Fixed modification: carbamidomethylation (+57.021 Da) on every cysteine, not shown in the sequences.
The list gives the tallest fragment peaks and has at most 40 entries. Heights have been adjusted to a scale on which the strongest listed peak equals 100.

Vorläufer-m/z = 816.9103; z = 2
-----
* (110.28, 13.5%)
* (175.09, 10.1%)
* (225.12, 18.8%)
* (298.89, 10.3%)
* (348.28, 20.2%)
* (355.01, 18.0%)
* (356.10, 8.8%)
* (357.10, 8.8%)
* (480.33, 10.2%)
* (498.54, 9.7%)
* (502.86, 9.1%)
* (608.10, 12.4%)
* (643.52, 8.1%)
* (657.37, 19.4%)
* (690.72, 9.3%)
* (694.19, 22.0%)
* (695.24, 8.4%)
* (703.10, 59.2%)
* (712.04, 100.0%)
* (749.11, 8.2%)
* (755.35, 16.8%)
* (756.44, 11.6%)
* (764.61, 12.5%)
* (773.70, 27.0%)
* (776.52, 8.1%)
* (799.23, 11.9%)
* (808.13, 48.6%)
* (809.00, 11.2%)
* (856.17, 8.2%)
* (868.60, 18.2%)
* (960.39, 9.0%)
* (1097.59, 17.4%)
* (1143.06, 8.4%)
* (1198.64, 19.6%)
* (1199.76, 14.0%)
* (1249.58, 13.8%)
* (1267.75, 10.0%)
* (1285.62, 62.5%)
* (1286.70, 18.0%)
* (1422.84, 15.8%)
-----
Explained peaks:
175.09,y1 +R
480.33,y4 +SFA
755.35,y6 +FQ
868.60,y7 +L
1097.59,y9 +ND
1198.64,y10 +T
1285.62,y11 +S
643.52,y11^2
1422.84,y12 +H
712.04,y12^2
348.28,b3 +PLH
1267.75,y11-H2O
703.10,y12-H2O^2
808.13,precursor-H2O^2
110.28,imm. H
1199.76,y10 iso1
1286.70,y11 iso1
Interpretation: PLHSTNDLFQSFAR
Estimated confidence: very strong, 99%
Competing matches: n/a
PTMs: none | Formula: C73H109N21O22 | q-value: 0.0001 | From protein: PrkA family serine protein kinase (BK022_07615, A0A1S1P685) | Position in protein: 2-15 | Protein's organism: Methylorubrum extorquens | Precursor neutral mass: 1631.806 Da

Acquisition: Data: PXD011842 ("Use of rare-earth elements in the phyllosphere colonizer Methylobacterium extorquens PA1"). The specimen is from Methylorubrum extorquens PA1. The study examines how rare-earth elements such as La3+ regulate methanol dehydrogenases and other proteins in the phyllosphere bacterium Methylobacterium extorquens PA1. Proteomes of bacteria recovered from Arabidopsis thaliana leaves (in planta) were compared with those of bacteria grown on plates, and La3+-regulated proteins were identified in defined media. Sample details: strain: PA1; material: bacterial cells; setting: in planta (Arabidopsis thaliana phyllosphere). Proteins were digested with trypsin. Fragmentation: HCD; instrument: Orbitrap Fusion. Low-resolution MS/MS; allow 0.5 m/z on fragment masses.